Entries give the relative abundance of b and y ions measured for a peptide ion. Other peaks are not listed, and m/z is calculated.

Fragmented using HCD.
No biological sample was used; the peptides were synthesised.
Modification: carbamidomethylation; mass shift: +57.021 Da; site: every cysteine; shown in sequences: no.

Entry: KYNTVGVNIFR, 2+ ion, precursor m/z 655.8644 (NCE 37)
1182.627;0.69 (y10)
1019.563;1.00 (y9)
905.520;0.48 (y8)
876.457;0.01 (b8)
804.473;0.57 (y7)
705.404;0.90 (y6)
648.383;0.09 (y5)
549.314;0.15 (y4)
507.256;0.02 (b4)
435.271;0.07 (y3)
406.208;0.05 (b3)
322.187;0.11 (y2)
292.166;0.09 (b2)
175.119;0.40 (y1)

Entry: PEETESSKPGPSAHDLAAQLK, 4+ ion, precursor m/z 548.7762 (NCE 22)
888.395;0.06 (b8)
760.300;0.06 (b7)
758.441;0.10 (y7)
699.015;0.26 (y20^3)
656.001;0.50 (y19^3)
652.852;1.00 (y13^2)
649.299;0.05 (b13^2)
644.969;0.13 (b19^3)
643.414;0.13 (y6)
612.987;0.14 (y18^3)
604.325;0.06 (y12^2)
586.235;0.09 (b5)
578.604;0.07 (b17^3)
575.814;0.05 (y11^2)
554.925;0.22 (b16^3)
536.290;0.23 (y16^3)
530.330;0.12 (y5)
517.230;0.46 (b15^3)
493.227;0.09 (b9^2)
478.888;0.31 (b14^3)
457.193;0.04 (b4)
448.253;0.10 (y8^2)
444.701;0.10 (b8^2)
435.570;0.32 (y13^3)
356.145;0.06 (b3)
299.171;0.03 (y8^3)
260.197;0.03 (y2)
227.103;0.22 (b2)
147.113;0.07 (y1)

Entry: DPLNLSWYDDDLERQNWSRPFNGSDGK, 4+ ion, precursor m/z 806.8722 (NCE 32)
1336.592;0.31 (y22^2)
1293.076;0.19 (y21^2)
1200.036;0.51 (y20^2)
1118.504;0.28 (y19^2)
1060.991;0.17 (y18^2)
1003.477;0.20 (y17^2)
967.106;0.07 (y24^3)
945.964;0.23 (y16^2)
891.397;0.63 (y22^3)
862.386;0.44 (y21^3)
826.409;0.05 (b7)
824.901;0.13 (y14^2)
821.379;0.16 (y8)
800.360;0.35 (y20^3)
746.005;0.16 (y19^3)
707.663;0.09 (y18^3)
669.321;0.08 (y17^3)
640.330;0.08 (b6)
630.978;0.08 (y16^3)
553.298;0.40 (b5)
463.215;0.09 (y5)
440.214;0.82 (b4)
326.171;0.65 (b3)
319.161;0.15 (y3)
213.087;0.93 (b2)
204.134;1.00 (y2)
147.113;0.30 (y1)

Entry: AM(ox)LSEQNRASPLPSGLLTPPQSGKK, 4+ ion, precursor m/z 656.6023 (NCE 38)
1555.753;0.01 (b15)
1314.647;0.11 (b12)
1309.747;0.03 (y13)
1212.695;0.02 (y12)
1125.663;0.02 (y11)
1104.510;0.08 (b10)
1017.478;0.02 (b9)
955.557;0.11 (y9)
946.441;0.01 (b8)
842.473;0.31 (y8)
834.922;0.01 (b16^2)
778.380;0.05 (b15^2)
741.425;1.00 (y7)
706.354;0.01 (b13^2)
657.827;0.08 (b12^2)
655.377;0.04 (y13^2)
644.373;0.37 (y6)
601.285;0.06 (b11^2)
552.759;0.07 (b10^2)
548.238;0.01 (b5)
547.320;0.03 (y5)
509.243;0.01 (b9^2)
473.724;0.01 (b8^2)
421.740;0.03 (y8^2)
419.261;0.09 (y4)
419.196;0.03 (b4)
371.216;0.32 (y7^2)
332.229;0.02 (y3)
332.164;0.07 (b3)
322.690;0.05 (y6^2)
275.208;0.02 (y2)
219.080;0.35 (b2)
183.111;0.01 (y5^3)
147.113;0.07 (y1)

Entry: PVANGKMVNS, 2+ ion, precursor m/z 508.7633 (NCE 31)
919.467;0.24 (y9)
911.477;0.01 (b9)
820.398;1.00 (y8)
797.434;0.19 (b8)
749.361;0.23 (y7)
698.365;0.14 (b7)
635.318;0.17 (y6)
578.297;0.07 (y5)
567.325;0.09 (b6)
456.242;0.08 (b9^2)
450.202;0.02 (y4)
439.230;0.04 (b5)
399.221;0.08 (b8^2)
382.208;0.09 (b4)
349.686;0.03 (b7^2)
319.161;0.01 (y3)
268.166;0.23 (b3)
220.093;0.21 (y2)
197.128;0.89 (b2)
106.050;0.06 (y1)

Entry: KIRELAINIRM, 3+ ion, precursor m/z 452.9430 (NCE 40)
717.408;0.39 (y6)
711.451;0.26 (b6)
646.370;0.23 (y5)
640.414;0.16 (b5)
614.863;0.33 (y10^2)
558.321;0.17 (y9^2)
533.286;1.00 (y4)
527.330;0.27 (b4)
419.243;0.24 (y3)
356.229;0.12 (b6^2)
306.159;0.21 (y2)
242.186;0.47 (b2)
150.058;0.65 (y1)

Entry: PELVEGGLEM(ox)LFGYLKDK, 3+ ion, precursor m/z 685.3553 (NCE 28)
1184.587;0.08 (b11)
1071.503;0.14 (b10)
983.556;0.17 (y8)
979.003;0.42 (y17^2)
924.467;0.16 (b9)
914.482;1.00 (y16^2)
870.472;0.42 (y7)
857.940;0.64 (y15^2)
808.405;0.67 (y14^2)
795.425;0.12 (b8)
743.884;0.29 (y13^2)
723.404;0.45 (y6)
715.373;0.08 (y12^2)
682.341;0.11 (b7)
630.321;0.15 (y10^2)
568.298;0.14 (b5)
565.799;0.13 (y9^2)
503.319;0.09 (y4)
439.255;0.20 (b4)
435.740;0.11 (y7^2)
390.235;0.09 (y3)
340.187;0.46 (b3)
262.140;0.10 (y2)
227.103;0.79 (b2)
147.113;0.11 (y1)

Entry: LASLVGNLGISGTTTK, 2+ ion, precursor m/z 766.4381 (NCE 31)
1347.748;0.09 (y14)
1260.716;0.04 (y13)
1147.632;0.43 (y12)
1048.563;1.00 (y11)
991.542;0.17 (y10)
877.499;0.19 (y9)
768.461;0.04 (b8)
764.415;0.64 (y8)
707.393;0.11 (y7)
655.377;0.03 (b7)
630.862;0.02 (y13^2)
594.309;0.32 (y6)
574.320;0.03 (y12^2)
507.277;0.11 (y5)
484.313;0.10 (b5)
450.256;0.04 (y4)
385.245;0.19 (b4)
349.208;0.05 (y3)
272.160;0.41 (b3)
248.160;0.05 (y2)
185.128;0.24 (b2)
147.113;0.10 (y1)

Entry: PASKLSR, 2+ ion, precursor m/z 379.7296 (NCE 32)
661.399;0.90 (y6)
590.362;1.00 (y5)
503.330;0.18 (y4)
375.235;0.21 (y3)
331.203;0.18 (y6^2)
295.685;0.05 (y5^2)
262.151;0.06 (y2)
175.119;0.43 (y1)
169.097;0.29 (b2)